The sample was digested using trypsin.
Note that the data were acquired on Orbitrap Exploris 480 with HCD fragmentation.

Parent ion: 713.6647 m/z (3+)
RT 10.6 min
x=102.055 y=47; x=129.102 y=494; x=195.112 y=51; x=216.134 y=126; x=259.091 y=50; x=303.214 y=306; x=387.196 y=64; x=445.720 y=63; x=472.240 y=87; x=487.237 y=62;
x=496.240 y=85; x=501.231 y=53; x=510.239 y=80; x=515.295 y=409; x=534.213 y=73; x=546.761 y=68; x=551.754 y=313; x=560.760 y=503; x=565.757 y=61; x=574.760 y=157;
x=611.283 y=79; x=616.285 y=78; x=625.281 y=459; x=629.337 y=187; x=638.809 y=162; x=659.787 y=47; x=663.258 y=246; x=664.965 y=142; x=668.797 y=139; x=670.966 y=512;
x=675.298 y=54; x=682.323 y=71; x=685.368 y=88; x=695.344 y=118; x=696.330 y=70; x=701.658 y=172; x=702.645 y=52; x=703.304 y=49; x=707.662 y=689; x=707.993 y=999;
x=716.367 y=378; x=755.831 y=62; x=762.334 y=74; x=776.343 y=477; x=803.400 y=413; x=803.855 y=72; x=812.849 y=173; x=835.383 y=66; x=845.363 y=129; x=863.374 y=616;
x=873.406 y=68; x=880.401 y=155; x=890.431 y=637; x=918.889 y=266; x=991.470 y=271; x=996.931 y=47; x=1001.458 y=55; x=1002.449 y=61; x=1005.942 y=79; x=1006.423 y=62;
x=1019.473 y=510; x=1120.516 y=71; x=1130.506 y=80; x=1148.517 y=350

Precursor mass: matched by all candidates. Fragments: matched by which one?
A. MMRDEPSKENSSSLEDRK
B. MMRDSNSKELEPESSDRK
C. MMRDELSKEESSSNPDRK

C.

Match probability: 99%
Annotation: imm E = 102.055, y1-18 = 129.102, internal SK = 216.134, internal EE = 259.091, y2 = 303.214, y8(2+) = 445.720, b8-18(2+) = 487.237, b8(2+) = 496.240, y9-18(2+) = 501.231, y9(2+) = 510.239, y4 = 515.295, b4 = 534.213, b9-18(2+) = 551.754, b9(2+) = 560.760, y10-18(2+) = 565.757, y10(2+) = 574.760, b10(2+) = 625.281, y5 = 629.337, y11(2+) = 638.809, b11-18(2+) = 659.787, b5 = 663.258, b11(2+) = 668.797, y12(2+) = 682.323, b12-18(2+) = 703.304, parent-18(3+) = 707.662, parent-17(3+) = 707.993, y6 = 716.367, b13(2+) = 755.831, b6 = 776.343, y7 = 803.400, b14(2+) = 812.849, a7 = 835.383, b7-18 = 845.363, b7 = 863.374, y8-17 = 873.406, y8 = 890.431, b16(2+) = 918.889, b8 = 991.470, b17(2+) = 996.931, y9-18 = 1001.458, y9-17 = 1002.449, y9 = 1019.473, b9 = 1120.516, y10-18 = 1130.506, y10 = 1148.517